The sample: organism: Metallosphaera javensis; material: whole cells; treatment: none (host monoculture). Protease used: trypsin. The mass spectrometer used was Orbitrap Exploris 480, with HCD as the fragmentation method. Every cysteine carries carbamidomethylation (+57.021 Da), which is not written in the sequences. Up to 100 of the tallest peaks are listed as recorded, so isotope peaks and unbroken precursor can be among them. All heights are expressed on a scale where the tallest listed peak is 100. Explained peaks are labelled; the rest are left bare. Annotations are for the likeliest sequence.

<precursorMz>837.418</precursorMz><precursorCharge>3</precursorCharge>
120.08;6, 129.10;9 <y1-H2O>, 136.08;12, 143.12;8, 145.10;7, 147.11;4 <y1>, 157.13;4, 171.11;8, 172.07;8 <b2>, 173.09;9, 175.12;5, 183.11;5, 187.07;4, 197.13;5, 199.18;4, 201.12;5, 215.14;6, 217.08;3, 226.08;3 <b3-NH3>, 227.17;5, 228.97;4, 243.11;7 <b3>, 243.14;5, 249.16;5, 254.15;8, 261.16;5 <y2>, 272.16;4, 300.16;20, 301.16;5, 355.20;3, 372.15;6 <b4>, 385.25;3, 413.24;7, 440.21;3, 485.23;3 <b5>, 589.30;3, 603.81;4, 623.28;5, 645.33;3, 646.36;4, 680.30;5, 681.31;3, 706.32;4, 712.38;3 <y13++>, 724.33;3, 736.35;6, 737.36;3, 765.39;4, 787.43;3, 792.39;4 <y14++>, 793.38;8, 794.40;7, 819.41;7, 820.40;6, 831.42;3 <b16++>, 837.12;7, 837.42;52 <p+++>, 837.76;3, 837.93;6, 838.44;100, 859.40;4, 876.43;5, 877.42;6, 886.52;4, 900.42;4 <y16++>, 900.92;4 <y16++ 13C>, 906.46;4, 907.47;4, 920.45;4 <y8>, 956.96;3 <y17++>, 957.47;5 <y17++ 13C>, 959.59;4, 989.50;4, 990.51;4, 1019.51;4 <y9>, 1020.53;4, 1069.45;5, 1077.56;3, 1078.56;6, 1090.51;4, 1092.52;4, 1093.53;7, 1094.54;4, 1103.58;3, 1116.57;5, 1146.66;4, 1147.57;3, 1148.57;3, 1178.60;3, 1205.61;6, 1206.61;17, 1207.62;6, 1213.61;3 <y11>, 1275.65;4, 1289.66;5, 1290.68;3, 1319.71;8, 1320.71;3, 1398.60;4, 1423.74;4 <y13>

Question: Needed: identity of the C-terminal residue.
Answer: Lysine, i.e. K.

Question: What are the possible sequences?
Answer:
1) NGAELLITDCPLGHVAIETNMNK, secure

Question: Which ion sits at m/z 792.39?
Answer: It is y14++ at m/z 792.39: the last 14 residues (CPLGHVAIETNMNK), charge 2+.